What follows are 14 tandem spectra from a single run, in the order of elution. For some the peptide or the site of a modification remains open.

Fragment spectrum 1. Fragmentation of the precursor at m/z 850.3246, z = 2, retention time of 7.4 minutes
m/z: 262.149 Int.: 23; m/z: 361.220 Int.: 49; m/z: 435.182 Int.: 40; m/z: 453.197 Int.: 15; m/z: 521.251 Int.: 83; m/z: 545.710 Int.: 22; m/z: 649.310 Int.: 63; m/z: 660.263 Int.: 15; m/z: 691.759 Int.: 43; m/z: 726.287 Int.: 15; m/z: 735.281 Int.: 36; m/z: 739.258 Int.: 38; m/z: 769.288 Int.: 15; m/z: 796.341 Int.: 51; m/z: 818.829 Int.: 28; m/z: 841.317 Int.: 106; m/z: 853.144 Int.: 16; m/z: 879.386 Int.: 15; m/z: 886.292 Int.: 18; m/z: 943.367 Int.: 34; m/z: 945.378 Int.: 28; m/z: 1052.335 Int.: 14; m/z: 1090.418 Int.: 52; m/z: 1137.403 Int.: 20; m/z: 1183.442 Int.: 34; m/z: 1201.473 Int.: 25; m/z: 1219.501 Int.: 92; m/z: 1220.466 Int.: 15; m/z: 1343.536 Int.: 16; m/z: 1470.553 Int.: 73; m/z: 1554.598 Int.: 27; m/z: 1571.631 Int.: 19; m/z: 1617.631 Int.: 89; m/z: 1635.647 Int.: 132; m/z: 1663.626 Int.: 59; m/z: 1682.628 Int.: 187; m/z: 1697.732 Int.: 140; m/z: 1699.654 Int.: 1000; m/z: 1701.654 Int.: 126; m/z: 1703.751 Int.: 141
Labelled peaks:
y2 262.15
y3 361.22
y4 521.25
y5 649.31
y6 796.34
y8 1090.42
y8^2 545.71
y10^2 691.76
y11^2 735.28
b7-H2O 886.29
parent-H2O^2 841.32
parent 1699.65
Interpretation: ETSYEM[Dioxidation]MM[Oxidation]QC[Carbamidomethyl]VSR
Confidence: 0.55
Runners-up: ETSYEMM[Dioxidation]M[Oxidation]QC[Carbamidomethyl]VSR (0.30)
Protein match: Mitochondrial carrier homolog 1 (Mtch1, Q791T5) | Species: Mus musculus

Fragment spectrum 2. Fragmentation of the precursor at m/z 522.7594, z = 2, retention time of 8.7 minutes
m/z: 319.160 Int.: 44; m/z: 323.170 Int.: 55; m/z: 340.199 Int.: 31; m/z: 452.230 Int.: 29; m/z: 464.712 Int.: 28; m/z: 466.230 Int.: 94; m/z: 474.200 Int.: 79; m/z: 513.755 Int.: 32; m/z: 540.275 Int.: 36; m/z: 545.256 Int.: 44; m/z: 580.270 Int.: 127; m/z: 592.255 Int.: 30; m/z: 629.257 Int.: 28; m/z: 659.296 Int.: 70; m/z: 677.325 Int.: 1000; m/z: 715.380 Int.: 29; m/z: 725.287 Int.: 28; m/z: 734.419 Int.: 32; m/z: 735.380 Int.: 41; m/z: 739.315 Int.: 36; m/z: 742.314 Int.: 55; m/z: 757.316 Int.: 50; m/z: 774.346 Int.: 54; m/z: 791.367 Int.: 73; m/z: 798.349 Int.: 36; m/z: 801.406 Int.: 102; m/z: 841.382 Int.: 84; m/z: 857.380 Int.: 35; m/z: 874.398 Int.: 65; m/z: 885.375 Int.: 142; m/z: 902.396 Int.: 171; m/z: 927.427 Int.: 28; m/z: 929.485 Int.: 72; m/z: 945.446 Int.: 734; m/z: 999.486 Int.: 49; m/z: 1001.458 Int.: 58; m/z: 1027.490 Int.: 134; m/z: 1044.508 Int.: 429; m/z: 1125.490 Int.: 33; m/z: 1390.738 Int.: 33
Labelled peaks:
y3 319.16
y4 466.23
y5 580.27
y6 677.33
y7 791.37
y8 874.40
y9 945.45
b8 841.38
y7-NH3 774.35
y8-NH3 857.38
y9-H2O 927.43
y9-NH3^2 464.71
parent-H2O^2 513.76
parent 1044.51
PNFD internal 474.20
Interpretation: VAT[Dehydrated]NPNFDGK
Confidence: 0.90
Modifications: dehydration on T3 | Error: +0.6 ppm | Protein match: Atlastin-1 (Atl1, Q8BH66) | Species: Mus musculus

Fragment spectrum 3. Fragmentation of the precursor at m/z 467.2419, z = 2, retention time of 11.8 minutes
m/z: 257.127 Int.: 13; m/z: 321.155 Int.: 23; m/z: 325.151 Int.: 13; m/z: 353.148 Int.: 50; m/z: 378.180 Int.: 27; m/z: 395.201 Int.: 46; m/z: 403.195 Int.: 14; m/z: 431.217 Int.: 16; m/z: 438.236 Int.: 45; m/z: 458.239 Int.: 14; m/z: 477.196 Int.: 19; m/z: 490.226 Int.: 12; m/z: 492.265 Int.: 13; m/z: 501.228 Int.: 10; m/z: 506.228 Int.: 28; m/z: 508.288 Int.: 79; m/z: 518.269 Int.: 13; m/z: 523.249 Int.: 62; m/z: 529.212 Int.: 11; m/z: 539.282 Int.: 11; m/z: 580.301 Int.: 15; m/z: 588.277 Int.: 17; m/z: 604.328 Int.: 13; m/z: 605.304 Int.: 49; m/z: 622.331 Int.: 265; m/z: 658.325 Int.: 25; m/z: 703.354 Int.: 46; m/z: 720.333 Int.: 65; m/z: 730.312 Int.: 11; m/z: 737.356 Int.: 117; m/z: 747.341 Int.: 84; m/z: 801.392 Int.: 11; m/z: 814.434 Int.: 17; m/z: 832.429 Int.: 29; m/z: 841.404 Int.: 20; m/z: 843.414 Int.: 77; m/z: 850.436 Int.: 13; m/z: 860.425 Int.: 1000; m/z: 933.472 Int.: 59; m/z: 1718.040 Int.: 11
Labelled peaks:
y3 395.20
y4 508.29
y5 622.33
y6 737.36
y7 850.44
b5 539.28
y2-NH3 321.16
y3-NH3 378.18
y5-NH3 605.30
y6-NH3 720.33
y7-H2O 832.43
parent-H2O^2 458.24
parent 933.47
Interpretation: T[Dehydrated]LDNLGYR
Confidence: 0.90
Modifications: dehydration on T1 | Error: -2.5 ppm | Protein match: Gamma-adducin (Add3, Q9QYB5) | Species: Mus musculus

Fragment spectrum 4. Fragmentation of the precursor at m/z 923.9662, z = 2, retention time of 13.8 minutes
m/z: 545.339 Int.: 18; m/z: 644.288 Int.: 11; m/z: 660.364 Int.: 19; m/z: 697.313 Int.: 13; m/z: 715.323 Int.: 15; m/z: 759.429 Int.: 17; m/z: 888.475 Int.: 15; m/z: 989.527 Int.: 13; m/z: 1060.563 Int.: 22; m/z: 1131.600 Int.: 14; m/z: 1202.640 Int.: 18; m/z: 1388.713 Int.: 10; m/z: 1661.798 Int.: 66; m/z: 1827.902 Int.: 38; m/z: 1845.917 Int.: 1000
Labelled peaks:
y4 545.34
y5 660.36
y6 759.43
y7 888.48
y8 989.53
y9 1060.56
y10 1131.60
y11 1202.64
y13 1388.71
y16 1661.80
b7 644.29
b8 715.32
b8-H2O 697.31
parent 1845.92
Interpretation: ALGSEGEAAATEVDLERK picked at isotope +1
Confidence: 0.99
Modifications: none | Protein match: STE20-like serine/threonine-protein kinase (Slk, O54988) | Species: Mus musculus

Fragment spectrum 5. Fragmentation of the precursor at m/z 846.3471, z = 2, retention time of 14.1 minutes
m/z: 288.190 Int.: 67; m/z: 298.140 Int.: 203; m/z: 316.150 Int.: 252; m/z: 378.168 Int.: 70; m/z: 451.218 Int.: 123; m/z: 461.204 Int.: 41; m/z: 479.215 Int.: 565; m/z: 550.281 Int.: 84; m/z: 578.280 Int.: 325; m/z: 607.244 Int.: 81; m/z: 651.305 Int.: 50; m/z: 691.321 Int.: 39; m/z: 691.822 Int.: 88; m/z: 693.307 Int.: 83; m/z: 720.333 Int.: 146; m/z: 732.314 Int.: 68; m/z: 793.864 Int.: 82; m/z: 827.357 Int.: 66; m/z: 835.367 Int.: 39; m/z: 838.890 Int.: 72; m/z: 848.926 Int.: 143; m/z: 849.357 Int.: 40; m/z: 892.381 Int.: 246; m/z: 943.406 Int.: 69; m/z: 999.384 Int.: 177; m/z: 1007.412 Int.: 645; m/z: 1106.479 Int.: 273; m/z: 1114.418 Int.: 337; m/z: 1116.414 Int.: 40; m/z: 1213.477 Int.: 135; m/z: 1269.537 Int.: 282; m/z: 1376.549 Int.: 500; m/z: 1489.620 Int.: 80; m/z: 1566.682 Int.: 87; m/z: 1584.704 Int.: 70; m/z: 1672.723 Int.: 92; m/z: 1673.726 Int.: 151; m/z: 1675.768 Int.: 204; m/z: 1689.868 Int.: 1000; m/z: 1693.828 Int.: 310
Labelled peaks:
y8 999.38
y9 1114.42
y10 1213.48
y10^2 607.24
y11 1376.55
y12 1489.62
b3 316.15
b4 479.22
b5 578.28
b6 693.31
b3-H2O 298.14
b4-H2O 461.20
b7-H2O 732.31
a4 451.22
YVD internal 378.17
Interpretation: DSLYVDGDC[Carbamidomethyl]TM[Dioxidation]DIR
Confidence: 0.35

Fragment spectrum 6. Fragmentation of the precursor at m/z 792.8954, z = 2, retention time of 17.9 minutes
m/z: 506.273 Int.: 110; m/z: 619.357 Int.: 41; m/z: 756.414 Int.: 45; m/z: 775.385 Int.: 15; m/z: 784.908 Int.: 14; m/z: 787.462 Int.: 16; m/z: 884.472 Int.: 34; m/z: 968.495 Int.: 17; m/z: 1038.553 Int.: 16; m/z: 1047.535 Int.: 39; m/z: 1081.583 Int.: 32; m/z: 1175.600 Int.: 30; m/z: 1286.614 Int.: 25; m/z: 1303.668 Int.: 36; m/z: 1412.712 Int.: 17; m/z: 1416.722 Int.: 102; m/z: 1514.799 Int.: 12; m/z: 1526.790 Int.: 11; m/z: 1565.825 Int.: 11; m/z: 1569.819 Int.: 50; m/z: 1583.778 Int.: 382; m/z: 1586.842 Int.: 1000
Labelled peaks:
y7 787.46
y9 1038.55
y12 1412.71
Interpretation: ATDC[Carbamidomethyl]VGH[Carbamidomethyl]DVATLLR
Confidence: 0.40

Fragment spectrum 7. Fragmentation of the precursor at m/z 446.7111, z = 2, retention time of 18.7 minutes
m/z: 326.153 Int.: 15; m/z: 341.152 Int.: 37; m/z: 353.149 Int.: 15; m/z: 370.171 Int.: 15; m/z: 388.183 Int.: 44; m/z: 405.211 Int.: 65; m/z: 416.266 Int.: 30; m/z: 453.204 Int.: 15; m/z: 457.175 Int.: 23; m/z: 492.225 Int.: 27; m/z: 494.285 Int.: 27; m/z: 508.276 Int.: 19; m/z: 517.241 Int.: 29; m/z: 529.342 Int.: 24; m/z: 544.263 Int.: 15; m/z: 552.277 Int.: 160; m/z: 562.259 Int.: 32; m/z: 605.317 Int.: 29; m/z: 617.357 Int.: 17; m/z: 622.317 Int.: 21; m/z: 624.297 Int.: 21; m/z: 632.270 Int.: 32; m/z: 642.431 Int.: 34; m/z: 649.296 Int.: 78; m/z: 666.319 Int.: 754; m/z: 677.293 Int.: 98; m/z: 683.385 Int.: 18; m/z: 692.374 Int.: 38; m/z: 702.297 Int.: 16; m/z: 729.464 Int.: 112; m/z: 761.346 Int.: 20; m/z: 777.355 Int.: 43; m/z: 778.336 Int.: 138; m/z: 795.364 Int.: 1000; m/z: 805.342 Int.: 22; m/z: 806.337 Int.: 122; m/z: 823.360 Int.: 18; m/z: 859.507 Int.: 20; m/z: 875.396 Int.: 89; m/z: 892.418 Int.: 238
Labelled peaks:
y3 405.21
y4 552.28
y5 666.32
y6 795.36
b3 341.15
y3-NH3 388.18
y5-NH3 649.30
y6-H2O 777.36
y6-NH3 778.34
parent 892.42
Interpretation: PENFTER
Confidence: 0.98
Modifications: none | Error: -1.1 ppm | Protein match: Myc box-dependent-interacting protein 1 (Bin1, O08539) | Species: Mus musculus

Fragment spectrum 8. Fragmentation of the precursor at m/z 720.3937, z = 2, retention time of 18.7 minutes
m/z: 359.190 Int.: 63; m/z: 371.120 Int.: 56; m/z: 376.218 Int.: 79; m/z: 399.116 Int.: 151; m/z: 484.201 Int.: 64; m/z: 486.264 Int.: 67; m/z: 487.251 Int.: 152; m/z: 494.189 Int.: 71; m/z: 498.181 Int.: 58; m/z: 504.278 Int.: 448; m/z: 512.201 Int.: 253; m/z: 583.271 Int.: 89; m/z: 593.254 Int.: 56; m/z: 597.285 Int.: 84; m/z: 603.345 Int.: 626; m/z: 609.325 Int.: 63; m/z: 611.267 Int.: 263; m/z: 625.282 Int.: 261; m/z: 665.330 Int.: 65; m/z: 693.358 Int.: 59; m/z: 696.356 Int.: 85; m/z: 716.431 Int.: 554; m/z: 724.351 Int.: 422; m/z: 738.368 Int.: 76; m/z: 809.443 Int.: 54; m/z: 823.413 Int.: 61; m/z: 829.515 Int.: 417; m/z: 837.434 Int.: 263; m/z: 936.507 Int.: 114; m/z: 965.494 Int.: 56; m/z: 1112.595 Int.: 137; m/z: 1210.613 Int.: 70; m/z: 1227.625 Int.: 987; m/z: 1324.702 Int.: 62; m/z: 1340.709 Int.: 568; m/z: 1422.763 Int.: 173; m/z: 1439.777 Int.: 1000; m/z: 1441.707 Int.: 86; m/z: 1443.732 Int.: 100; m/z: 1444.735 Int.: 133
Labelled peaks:
y3 376.22
y4 504.28
y5 603.35
y6 716.43
y7 829.52
y10 1112.60
y11 1227.63
y12 1340.71
b6 611.27
b7 724.35
b8 837.43
b9 936.51
y3-NH3 359.19
y4-H2O 486.26
y4-NH3 487.25
b6-H2O 593.25
a6 583.27
a7 696.36
a8 809.44
parent 1439.78
DD[Dehydrated]GE internal 399.12
Interpretation: VLDD[Dehydrated]GELLVQQTK
Confidence: 0.60
Runners-up: VLDDGE[Dehydrated]LLVQQTK (0.25)
Protein match: Vesicle-fusing ATPase (Nsf, P46460) | Species: Mus musculus

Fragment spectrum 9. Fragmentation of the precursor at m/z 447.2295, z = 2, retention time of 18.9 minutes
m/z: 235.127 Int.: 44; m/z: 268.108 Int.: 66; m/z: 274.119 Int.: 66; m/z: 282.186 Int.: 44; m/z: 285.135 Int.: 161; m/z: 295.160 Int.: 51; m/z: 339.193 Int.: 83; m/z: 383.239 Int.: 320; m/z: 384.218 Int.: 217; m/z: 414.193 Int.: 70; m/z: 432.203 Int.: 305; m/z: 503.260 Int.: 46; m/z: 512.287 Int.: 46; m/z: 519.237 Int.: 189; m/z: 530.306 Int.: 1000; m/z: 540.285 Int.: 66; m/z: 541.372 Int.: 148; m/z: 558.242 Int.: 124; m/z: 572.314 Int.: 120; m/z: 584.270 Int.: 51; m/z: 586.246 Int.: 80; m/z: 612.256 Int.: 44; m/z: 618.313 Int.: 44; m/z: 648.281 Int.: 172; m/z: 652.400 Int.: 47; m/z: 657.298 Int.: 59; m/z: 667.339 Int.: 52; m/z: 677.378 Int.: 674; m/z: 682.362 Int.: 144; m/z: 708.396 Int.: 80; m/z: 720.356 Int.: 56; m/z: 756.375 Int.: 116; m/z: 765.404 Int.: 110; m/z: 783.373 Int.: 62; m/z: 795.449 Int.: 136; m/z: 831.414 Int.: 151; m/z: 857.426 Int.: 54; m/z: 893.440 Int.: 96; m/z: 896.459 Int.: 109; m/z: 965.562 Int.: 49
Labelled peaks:
y3 383.24
y4 530.31
y5 677.38
y5^2 339.19
b5 648.28
FH internal 285.14
FFH internal 432.20
SFFH internal 519.24
Interpretation: [Formyl]-TSFFHVK
Confidence: 0.70
Runners-up: TS[Formyl]FFHVK (0.10); T[Formyl]SFFHVK (0.10)
Protein match: AP-2 complex subunit mu (Ap2m1, P84091) | Species: Mus musculus

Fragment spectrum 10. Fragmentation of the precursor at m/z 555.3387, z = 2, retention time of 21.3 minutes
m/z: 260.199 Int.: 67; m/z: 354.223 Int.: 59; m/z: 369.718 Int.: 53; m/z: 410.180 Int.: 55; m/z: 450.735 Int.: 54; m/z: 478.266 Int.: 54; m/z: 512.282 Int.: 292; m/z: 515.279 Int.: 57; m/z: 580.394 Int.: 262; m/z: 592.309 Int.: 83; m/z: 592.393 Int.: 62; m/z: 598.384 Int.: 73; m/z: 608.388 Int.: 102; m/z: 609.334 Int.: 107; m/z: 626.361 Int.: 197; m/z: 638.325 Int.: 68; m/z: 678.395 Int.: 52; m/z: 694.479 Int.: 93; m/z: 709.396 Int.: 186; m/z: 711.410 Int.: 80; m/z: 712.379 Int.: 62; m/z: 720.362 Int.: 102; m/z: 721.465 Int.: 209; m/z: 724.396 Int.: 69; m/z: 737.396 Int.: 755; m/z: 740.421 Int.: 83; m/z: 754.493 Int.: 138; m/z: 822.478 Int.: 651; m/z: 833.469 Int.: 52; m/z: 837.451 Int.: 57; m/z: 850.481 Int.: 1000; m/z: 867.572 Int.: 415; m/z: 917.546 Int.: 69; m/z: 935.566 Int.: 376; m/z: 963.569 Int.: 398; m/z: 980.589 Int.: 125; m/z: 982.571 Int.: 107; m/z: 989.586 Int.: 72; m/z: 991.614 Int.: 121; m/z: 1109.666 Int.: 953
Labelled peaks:
y2 260.20
y5 598.38
y6 754.49
y7 867.57
b4 512.28
b5 609.33
b6 737.40
b7 850.48
b8 963.57
b5-NH3 592.31
b6-NH3 720.36
a6 709.40
a7 822.48
a8 935.57
parent 1109.67
Interpretation: [Formyl]-VDIRPQLLK
Confidence: 0.85
Modifications: formylation on the N-terminus | Error: +2.2 ppm | Protein match: Heterochromatin protein 1-binding protein 3 (Hp1bp3, Q3TEA8) | Species: Mus musculus

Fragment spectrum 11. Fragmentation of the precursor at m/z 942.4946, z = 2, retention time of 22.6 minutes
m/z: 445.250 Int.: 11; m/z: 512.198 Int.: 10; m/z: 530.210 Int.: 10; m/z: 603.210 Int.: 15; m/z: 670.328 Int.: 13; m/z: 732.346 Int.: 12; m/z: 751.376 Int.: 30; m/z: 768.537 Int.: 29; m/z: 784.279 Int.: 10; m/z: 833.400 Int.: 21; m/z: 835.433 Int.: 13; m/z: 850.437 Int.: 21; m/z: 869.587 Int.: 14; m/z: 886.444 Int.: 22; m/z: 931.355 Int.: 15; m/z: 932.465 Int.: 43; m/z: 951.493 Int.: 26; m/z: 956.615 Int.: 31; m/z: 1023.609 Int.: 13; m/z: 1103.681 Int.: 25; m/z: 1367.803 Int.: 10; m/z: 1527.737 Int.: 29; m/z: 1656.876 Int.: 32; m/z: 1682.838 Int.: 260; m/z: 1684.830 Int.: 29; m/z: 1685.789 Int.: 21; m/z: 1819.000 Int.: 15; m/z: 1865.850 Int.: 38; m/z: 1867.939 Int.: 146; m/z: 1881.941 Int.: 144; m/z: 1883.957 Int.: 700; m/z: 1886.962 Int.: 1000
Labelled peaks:
y7 751.38
y8 850.44
y9 951.49
y16 1682.84
b7 670.33
b8 833.40
b9 932.47
Interpretation: LSPGSDIYVTVSSM[Oxidation]ALAR picked at isotope +1
Confidence: 0.85
Modifications: oxidation on M14 | Protein match: Signal-induced proliferation-associated 1-like protein 1 (Sipa1l1, Q8C0T5) | Species: Mus musculus

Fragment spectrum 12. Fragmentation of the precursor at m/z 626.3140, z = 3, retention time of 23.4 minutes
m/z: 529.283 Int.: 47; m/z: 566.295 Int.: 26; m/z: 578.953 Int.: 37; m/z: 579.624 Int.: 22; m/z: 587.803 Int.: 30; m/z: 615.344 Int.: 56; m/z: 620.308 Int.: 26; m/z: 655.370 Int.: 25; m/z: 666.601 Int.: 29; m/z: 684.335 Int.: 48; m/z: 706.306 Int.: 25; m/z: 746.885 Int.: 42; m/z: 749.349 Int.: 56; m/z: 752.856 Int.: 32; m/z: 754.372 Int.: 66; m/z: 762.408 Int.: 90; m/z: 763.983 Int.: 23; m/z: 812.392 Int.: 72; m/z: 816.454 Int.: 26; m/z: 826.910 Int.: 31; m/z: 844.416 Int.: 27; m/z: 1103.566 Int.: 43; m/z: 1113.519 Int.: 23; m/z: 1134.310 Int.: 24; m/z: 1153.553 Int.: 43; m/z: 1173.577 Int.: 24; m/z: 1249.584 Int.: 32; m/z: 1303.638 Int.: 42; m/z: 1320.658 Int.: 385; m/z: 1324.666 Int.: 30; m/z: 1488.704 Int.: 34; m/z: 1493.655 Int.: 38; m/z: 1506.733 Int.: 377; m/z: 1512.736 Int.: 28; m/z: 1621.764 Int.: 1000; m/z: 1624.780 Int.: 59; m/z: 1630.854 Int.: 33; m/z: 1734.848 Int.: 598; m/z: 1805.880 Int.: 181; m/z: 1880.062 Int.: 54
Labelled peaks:
y6 615.34
y7 762.41
y11 1173.58
y12 1320.66
y13 1506.73
y14 1621.76
y15 1734.85
y15^3 578.95
y16 1805.88
y12-NH3 1303.64
y13-H2O 1488.70
parent-H2O^3 620.31
Interpretation: AAIDWFD[Dehydrated]GKEFSGNPIK
Confidence: 0.60
Runners-up: AAIDWFDGKE[Dehydrated]FSGNPIK (0.20)

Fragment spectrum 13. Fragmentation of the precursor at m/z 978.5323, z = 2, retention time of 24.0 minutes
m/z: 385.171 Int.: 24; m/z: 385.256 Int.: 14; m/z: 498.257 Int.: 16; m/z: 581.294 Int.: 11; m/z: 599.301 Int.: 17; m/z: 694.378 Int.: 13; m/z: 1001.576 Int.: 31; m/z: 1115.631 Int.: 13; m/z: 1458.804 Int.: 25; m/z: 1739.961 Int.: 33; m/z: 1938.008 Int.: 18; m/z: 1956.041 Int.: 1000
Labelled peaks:
y3 385.26
y8 1001.58
y9 1115.63
y12 1458.80
y15 1739.96
b4 385.17
b5 498.26
b6 599.30
b6-H2O 581.29
b7-H2O 694.38
parent 1956.04
Interpretation: [Formyl]-STPAITLENPDIKYPLR
Confidence: 0.35

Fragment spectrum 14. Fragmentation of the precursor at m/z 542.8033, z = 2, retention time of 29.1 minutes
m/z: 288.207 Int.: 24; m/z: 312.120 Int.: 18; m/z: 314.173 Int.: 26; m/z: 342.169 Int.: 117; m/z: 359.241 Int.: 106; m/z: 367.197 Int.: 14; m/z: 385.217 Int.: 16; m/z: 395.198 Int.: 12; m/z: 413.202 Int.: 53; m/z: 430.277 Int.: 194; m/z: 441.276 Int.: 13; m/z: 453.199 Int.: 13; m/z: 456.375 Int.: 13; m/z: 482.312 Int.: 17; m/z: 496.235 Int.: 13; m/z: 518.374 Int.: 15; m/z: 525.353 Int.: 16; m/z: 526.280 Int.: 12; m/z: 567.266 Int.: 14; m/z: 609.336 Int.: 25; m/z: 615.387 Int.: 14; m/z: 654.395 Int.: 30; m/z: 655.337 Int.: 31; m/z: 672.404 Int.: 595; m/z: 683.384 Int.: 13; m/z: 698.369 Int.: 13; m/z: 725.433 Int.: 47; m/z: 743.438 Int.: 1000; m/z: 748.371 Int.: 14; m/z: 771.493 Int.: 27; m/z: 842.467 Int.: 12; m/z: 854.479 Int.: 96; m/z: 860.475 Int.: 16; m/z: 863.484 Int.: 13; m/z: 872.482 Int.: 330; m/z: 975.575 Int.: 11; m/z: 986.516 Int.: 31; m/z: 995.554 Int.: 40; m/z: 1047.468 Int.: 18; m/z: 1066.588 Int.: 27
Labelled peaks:
y2 288.21
y3 359.24
y4 430.28
y6 672.40
y7 743.44
y8 872.48
b3 342.17
b4 413.20
b6 655.34
y6-H2O 654.40
y7-H2O 725.43
y8-H2O 854.48
b4-H2O 395.20
a3 314.17
Interpretation: [Formyl]-ALEAELAALR
Confidence: 0.85
Modifications: formylation on the N-terminus | Error: -0.3 ppm | Protein match: Alpha-internexin (Ina, P46660) | Species: Mus musculus

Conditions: The sample comes from Mus musculus. The sample: extract: BONCAT-labelled protein enrichment (DBCO beads). Proteolytic enzyme: trypsin. Spectrometer: timsTOF Pro.